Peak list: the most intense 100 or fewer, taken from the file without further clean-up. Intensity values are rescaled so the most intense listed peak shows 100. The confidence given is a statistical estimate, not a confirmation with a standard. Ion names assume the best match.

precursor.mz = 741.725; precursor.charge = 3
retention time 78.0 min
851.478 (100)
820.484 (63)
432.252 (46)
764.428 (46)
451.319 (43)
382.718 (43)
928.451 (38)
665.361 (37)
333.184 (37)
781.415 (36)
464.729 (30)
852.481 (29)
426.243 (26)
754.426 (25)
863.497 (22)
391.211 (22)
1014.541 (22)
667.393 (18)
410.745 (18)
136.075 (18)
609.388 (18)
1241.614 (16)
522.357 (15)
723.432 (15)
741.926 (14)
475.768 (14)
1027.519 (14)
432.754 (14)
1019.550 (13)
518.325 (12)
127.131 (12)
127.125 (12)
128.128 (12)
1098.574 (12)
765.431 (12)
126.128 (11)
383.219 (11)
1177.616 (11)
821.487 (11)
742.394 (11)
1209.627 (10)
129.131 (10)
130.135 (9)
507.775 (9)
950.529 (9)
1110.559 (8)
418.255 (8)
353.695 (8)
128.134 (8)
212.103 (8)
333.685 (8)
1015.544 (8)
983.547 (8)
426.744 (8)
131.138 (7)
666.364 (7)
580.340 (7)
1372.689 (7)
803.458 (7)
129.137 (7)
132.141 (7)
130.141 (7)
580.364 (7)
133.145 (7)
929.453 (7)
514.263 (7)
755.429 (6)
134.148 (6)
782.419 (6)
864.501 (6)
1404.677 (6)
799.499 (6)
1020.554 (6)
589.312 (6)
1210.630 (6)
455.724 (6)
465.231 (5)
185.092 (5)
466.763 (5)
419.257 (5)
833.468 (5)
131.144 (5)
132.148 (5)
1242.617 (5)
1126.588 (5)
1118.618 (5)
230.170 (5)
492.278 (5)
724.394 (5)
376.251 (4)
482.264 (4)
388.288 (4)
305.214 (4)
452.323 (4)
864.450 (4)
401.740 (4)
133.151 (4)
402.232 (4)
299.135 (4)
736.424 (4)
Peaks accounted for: 126.128 -> reporter; 127.125 -> reporter; 127.131 -> reporter; 128.128 -> reporter; 128.134 -> reporter; 129.131 -> reporter; 129.137 -> reporter; 130.135 -> reporter; 130.141 -> reporter; 131.138 -> reporter; 131.144 -> reporter; 132.141 -> reporter; 132.148 -> reporter; 133.145 -> reporter; 133.151 -> reporter; 134.148 -> reporter; 136.075 -> Imm-Y; 305.214 -> whole tag; 426.243 -> y5(2+); 426.744 -> y5(2+) 13C; 451.319 -> y1; 452.323 -> y1 13C; 507.775 -> y6(2+); 518.325 -> b2; 580.364 -> y2; 665.361 -> b3; 666.364 -> b3 13C; 667.393 -> y3; 754.426 -> y4; 755.429 -> y4 13C; 764.428 -> b4; 765.431 -> b4 13C; 799.499 -> b5-CH4SO; 833.468 -> y5-H2O; 851.478 -> y5; 852.481 -> y5 13C; 863.497 -> b5; 864.501 -> b5 13C; 950.529 -> b6; 1014.541 -> y6; 1015.544 -> y6 13C; 1110.559 -> b7; 1209.627 -> b8; 1210.630 -> b8 13C; 1372.689 -> b9
Assignment: (+304.21)-NVM(+15.99)VVSC(+57.02)VYPSSEK(+304.21)
Assignment confidence: 99%
Mods: a TMTpro tag on the N-terminus, oxidation on M3, carbamidomethylation on C7 and a TMTpro tag on K14 | Molecular formula: C84[13C]14H161N19[15N]4O30S2 | Monoisotopic mass: 2222.1572 Da | Species: Homo sapiens | Residues whose order the peaks leave open: N1-V2

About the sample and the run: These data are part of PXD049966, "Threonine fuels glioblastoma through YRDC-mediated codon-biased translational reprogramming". The sample comes from Homo sapiens. Cell pellets lysed in NP-40 buffer with protease and phosphatase inhibitors; 50 µg protein trypsin-digested, TMTpro labelled, fractionated, and analysed on an Orbitrap Fusion Lumos with MS2 acquisition. Sample conditions: strain: GSC456; material: glioblastoma stem cells; health: glioblastoma; fraction: 04. The digest was prepared with trypsin. Instrument = Orbitrap Fusion Lumos; fragmentation = HCD.